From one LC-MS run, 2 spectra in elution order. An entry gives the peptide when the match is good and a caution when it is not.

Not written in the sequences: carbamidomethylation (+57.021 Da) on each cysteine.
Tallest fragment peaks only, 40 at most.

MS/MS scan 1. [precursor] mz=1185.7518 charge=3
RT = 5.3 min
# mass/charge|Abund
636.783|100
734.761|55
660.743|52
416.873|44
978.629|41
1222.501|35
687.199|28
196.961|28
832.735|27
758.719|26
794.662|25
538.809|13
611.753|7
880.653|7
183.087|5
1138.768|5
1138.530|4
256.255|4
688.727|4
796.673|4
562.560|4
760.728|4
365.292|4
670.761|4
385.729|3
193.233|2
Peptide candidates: unknown

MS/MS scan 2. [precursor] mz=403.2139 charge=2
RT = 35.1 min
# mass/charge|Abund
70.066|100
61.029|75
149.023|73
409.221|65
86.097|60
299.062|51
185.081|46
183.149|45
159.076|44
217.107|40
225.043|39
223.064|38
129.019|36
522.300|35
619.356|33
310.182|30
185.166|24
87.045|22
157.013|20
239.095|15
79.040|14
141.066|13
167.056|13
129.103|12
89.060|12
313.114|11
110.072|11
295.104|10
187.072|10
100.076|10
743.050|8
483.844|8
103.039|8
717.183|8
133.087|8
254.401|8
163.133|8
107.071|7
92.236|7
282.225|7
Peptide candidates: unknown

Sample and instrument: The digest was prepared with trypsin.